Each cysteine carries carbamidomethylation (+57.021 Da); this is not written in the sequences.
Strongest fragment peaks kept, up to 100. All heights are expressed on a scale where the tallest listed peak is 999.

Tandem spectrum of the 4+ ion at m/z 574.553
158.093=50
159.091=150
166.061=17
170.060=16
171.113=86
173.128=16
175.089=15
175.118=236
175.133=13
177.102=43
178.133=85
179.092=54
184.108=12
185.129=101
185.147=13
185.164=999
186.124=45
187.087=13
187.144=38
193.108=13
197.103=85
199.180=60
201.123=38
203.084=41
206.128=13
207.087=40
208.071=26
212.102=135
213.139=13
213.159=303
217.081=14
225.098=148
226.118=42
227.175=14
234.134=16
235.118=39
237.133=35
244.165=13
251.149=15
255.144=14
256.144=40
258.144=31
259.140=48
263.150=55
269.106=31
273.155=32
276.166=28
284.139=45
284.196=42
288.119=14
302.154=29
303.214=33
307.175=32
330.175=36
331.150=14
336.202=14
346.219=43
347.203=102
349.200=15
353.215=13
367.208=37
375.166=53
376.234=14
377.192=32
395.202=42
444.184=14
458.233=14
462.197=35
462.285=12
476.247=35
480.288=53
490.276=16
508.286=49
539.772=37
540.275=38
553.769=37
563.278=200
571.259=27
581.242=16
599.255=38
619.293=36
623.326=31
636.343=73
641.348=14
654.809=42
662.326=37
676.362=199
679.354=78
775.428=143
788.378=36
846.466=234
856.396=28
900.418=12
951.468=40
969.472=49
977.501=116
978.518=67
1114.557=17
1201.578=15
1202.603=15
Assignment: VILGLSHPNYSHMAVLSEATR [99%]
Molecular formula: C101H163N29O30S | Calculated mass: 2294.1841 Da | Bond coverage: 13 of 20 | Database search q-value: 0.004 | From protein: DUF3501 family protein (F7D13_15800, A0ABX6ELH6) | Location: 168-188 | Precursor neutral mass: 2294.183 Da
Peaks accounted for: 158.093 -> y1-NH3 | 171.113 -> internal LG | 173.128 -> internal LS-CO | 175.089 -> internal MA-CO | 175.118 -> y1 | 184.108 -> internal PN-CO | 185.164 -> a2 | 197.103 -> internal SH-CO | 199.180 -> internal IL-CO | 201.123 -> internal LS | 203.084 -> internal MA | 207.087 -> internal SH-H2O | 212.102 -> internal PN | 213.159 -> b2 | 217.081 -> internal SE | 225.098 -> internal SH | 227.175 -> internal IL | 235.118 -> internal HP | 258.144 -> internal GLS | 259.140 -> y2-NH3 | 269.106 -> internal HM | 276.166 -> y2 | 284.196 -> internal ILG | 288.119 -> internal SEA | 302.154 -> internal MAV | 330.175 -> y3-NH3 | 347.203 -> y3 | 375.166 -> internal PNY | 395.202 -> internal GLSH | 458.233 -> y4-H2O | 462.197 -> internal PNYS | 476.247 -> y4 | 563.278 -> y5 | 599.255 -> internal PNYSH | 676.362 -> y6 | 775.428 -> y7 | 788.378 -> y14++ | 846.466 -> y8 | 900.418 -> y16++ | 977.501 -> y9 | 1114.557 -> y10

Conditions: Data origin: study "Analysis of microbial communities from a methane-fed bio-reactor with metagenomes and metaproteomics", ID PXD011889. Microbial communities from a methane-fed bioreactor using selenate as the electron acceptor were studied to link community members to methane oxidation and selenate reduction. Metagenomes from biological replicates served as the protein database for metaproteomic detection of expressed proteins. Sample details: organism: bioreactor microbial community (Methylocystis, Pseudoxanthomonas, Meiothermus); treatment: methane with selenate as electron acceptor. The protease here was trypsin. For these measurements the instrument was Q Exactive Plus and fragmentation was done by HCD.